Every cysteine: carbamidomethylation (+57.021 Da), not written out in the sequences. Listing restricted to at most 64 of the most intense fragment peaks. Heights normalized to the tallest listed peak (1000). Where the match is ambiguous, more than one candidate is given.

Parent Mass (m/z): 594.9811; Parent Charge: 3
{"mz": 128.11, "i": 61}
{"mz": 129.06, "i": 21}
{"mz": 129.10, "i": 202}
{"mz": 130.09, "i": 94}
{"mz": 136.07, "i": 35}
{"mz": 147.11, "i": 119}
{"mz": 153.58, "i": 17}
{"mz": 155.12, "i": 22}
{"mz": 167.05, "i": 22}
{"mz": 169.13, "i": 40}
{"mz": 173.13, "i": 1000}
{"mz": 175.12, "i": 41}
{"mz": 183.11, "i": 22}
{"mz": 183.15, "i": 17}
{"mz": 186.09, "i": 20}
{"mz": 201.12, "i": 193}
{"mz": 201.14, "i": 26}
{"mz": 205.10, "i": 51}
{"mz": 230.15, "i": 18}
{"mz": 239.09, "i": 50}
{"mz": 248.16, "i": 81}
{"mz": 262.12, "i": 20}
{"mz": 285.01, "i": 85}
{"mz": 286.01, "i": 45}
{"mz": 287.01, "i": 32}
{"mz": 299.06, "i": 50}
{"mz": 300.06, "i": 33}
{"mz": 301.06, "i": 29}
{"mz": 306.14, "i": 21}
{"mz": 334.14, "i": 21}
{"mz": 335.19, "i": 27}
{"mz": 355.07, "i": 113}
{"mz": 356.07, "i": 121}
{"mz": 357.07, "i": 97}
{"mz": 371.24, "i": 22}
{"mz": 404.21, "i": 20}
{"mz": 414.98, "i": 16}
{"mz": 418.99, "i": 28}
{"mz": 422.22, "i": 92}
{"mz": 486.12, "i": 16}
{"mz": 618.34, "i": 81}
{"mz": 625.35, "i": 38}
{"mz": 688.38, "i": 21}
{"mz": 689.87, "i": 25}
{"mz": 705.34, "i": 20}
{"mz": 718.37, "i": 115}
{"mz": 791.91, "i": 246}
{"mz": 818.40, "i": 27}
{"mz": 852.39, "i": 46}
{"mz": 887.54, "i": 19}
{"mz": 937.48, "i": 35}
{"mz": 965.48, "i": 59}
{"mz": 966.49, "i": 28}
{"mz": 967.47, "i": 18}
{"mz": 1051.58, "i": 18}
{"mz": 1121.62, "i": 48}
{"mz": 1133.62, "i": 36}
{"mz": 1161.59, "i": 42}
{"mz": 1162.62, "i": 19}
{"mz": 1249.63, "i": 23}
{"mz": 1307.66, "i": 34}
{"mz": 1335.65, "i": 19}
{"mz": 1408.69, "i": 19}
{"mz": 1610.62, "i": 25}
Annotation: 147.11 is y1+ +K; 248.16 is y2+ +T; 335.19 is y3+ +S; 422.22 is y4+ +S; 618.34 is y6+ +PV; 1121.62 is y10+; 625.35 is y11++ +Q; 689.87 is y12++ +E; 718.37 is y13++ +G; 791.91 is y14++ +F; 201.12 is b2+ +TV; 129.10 is y1-H2O+; 130.09 is y1-NH3+; 230.15 is y2-H2O+; 404.21 is y4-H2O+; 183.11 is b2-H2O+; 173.13 is a2+; 205.10 is int(FG); 136.07 is Y immonium
Suggested sequence: TVFGEQAYRIPVSSTK
Confidence: secure, 99%
Other candidates: n/a
Modified residues: none | Chemical formula: C80H127N21O25 | Calculated monoisotopic mass: 1781.9312 Da | Precursor error: -5.5 ppm | Intensity explained: 61% | Backbone bonds with an ion: 10 of 15 | Organism: Nitrospira moscoviensis | Residues the ladder does not order: T1-V2, A7-I10, P11-V12

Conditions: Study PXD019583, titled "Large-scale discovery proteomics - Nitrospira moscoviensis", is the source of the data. The sample was prepared from Nitrospira moscoviensis. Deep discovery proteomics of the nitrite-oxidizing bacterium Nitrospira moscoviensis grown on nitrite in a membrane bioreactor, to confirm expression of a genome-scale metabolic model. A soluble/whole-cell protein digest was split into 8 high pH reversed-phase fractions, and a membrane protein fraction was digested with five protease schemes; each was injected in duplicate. The sample: run type: fraction series; strain: M-1; genome: NZ_CP011801.1; material: cells; medium: NOB mineral salts medium with nitrite; setting: membrane bioreactor, steady state; extract: soluble protein fraction, high pH reversed-phase fractionated; fraction: high pH fraction 5. Digested with trypsin. Spectra were acquired on Q Exactive.